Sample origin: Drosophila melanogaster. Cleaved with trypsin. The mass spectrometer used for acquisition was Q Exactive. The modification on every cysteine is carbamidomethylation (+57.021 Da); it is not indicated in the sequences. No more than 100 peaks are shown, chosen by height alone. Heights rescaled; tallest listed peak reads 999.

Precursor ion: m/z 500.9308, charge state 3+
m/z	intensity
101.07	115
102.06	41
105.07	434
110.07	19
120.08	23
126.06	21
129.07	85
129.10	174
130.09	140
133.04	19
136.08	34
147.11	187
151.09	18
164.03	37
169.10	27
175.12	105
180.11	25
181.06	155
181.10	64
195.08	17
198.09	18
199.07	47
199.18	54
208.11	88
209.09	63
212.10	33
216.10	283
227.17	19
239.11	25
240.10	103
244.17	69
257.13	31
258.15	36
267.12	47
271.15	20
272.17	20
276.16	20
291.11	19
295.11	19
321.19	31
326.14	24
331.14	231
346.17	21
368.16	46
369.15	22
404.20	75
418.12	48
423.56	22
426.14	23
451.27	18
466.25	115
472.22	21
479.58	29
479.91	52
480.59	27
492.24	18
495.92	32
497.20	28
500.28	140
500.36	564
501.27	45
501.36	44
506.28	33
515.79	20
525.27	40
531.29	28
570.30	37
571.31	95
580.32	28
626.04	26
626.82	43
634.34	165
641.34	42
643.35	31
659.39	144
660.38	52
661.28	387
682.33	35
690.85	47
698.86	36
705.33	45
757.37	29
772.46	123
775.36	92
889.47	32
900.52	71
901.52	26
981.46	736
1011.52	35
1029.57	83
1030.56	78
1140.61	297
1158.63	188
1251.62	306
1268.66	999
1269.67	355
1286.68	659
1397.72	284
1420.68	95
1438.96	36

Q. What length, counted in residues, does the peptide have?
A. Number of residues: 12.

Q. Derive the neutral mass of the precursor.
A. With 1.00728 as the proton mass, (m/z − 1.00728) × 3 = 1499.771 Da.

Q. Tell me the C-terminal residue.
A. Lysine (K)

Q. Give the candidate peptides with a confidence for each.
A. SQQQEQINRLEK
Estimated probability: 0.99

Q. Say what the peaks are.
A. y1 +K 147.11, y2 +E 276.16, y5 +NRL 659.39, y6 +I 772.46, y7 +Q 900.52, y8 +E 1029.57, y10^2 +QQ 643.35, b2 +SQ 216.10, b4 +QQ 472.22, y1-H2O 129.10, y1-NH3 130.09, y2-H2O 258.15, y5-H2O^2 321.19, y8-H2O^2 506.28, y9-NH3 1140.61, y9-H2O^2 570.30, y10-NH3 1268.66, y10-H2O^2 634.34, y11-NH3^2 698.86, b2-H2O 198.09, b2-NH3 199.07, b3-H2O 326.14, immonium Q 101.07, immonium E 102.06, y7 13C 901.52, y8 13C 1030.56, y10-NH3 13C 1269.67

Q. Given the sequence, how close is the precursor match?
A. Against the calculated m/z of 500.9303, the error is +0.9 ppm.